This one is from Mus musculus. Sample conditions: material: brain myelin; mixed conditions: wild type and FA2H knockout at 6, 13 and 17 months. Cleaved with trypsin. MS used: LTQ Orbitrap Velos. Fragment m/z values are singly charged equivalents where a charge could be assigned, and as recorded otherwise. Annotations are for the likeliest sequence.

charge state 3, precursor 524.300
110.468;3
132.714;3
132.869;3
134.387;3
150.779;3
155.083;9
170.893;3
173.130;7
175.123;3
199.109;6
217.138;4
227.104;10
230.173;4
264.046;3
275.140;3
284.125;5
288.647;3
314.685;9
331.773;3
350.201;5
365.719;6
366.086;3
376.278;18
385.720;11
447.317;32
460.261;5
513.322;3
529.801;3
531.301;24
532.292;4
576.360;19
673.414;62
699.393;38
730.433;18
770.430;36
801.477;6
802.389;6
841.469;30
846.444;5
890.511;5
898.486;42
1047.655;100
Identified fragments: 376.278 is y1, 447.317 is y2, 576.360 is y3, 673.414 is y4, 730.433 is y5, 365.719 is y5^2+, 801.477 is y6, 460.261 is b2, 531.301 is b3, 699.393 is b5, 770.430 is b6, 841.469 is b7, 898.486 is b8, 155.083 is internal GP, 199.109 is internal PE-CO, 227.104 is internal PE, 284.125 is internal GPE, 230.173 is whole tag
Suggested sequence: [TMT6plex]-TEAPAAAGPEAK[TMT6plex]
Reliability: very strong, 99%
Calculated monoisotopic mass: 1569.8768 Da
Matched intensity: 65%
Cleavages seen: 9 of 11
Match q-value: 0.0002
Protein: Brain acid soluble protein 1 (Basp1, Q91XV3)
Protein's organism: Mus musculus
Order taken from the database: T1-E2, P4-A5